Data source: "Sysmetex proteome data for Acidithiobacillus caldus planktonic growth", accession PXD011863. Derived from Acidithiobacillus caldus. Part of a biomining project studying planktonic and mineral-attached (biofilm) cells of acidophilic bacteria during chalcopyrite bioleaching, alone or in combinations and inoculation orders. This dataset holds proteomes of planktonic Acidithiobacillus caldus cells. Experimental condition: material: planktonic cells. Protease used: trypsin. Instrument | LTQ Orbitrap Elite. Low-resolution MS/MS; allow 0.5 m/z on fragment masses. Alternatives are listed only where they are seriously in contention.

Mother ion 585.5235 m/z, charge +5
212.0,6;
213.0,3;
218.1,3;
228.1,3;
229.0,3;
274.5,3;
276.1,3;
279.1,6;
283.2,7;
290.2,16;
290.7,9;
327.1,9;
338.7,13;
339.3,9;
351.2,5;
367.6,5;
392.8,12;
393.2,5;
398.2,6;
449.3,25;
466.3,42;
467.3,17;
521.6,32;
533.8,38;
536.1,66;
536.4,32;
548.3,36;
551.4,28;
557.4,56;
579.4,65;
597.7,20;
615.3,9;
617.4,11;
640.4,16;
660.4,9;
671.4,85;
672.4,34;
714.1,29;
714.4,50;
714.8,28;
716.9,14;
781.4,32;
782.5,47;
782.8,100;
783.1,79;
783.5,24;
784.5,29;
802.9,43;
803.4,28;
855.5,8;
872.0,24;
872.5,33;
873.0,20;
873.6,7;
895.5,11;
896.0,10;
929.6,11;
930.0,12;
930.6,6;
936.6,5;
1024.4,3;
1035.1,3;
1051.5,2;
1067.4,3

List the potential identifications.
RPIVIPMDIVVHAIGMDPNALNPEIAK - secure

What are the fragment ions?
y2 218.1; y5 557.4; y5 2+ 279.1; y6 671.4; y7 784.5; y7 2+ 392.8; y8 855.5; y10 2+ 533.8; y17 2+ 895.5; y17 3+ 597.7; y22 3+ 782.8; b4 466.3; b5 579.4; b5 2+ 290.2; b6 2+ 338.7; b11 2+ 617.4; b16 2+ 872.0; b17 2+ 929.6; b19 2+ 1035.1; b20 3+ 714.4; b4-NH3 449.3; a3 339.3; a5 551.4; b4 13C 467.3; y6 13C 672.4

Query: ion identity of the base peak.
The annotation at m/z 782.8 is y22 3+, which stands for the last 22 residues (PMDIVVHAIGMDPNALNPEIAK), charge 3+.

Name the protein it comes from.
Pyridine nucleotide-disulfide oxidoreductase (BAE27_00795, A0A1E7YRJ4), residues 258 to 284 (shared; other genes: 1).

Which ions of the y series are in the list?
y2, y5, y6, y7, y8, y10, y17 and y22.

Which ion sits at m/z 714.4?
The ion at m/z 714.4 is b20 3+, corresponding to the first 20 residues (RPIVIPMDIVVHAIGMDPNA), charge 3+.